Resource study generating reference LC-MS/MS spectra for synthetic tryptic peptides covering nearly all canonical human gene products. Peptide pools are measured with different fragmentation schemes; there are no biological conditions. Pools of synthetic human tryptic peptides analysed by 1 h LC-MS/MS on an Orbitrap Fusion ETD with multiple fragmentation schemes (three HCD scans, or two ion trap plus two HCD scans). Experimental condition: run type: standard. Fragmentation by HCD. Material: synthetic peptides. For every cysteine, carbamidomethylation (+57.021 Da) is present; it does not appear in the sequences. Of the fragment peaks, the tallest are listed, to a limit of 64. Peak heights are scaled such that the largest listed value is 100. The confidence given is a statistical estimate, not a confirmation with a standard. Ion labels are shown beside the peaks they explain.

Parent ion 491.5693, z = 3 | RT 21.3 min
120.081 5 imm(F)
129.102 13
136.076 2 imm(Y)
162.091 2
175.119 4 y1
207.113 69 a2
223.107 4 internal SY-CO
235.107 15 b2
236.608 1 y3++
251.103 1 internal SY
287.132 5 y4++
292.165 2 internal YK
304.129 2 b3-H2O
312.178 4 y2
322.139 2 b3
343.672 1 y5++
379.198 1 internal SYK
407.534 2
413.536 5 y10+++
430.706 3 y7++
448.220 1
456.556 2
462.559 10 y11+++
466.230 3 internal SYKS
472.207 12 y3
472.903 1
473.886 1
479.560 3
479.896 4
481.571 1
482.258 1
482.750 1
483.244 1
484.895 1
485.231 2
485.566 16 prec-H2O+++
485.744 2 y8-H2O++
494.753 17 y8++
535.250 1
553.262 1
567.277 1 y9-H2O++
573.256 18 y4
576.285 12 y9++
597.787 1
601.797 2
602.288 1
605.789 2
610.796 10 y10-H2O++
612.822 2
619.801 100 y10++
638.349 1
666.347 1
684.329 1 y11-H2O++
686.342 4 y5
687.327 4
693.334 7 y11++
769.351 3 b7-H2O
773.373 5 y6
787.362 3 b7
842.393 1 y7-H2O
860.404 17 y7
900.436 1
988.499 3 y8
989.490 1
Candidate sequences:
1) SFSYKSSLTCHR (99%)
Chemical formula: C63H97N19O20S | Precursor error: -1.2 ppm | Share of listed intensity explained: 87% | Bond coverage: 11 of 11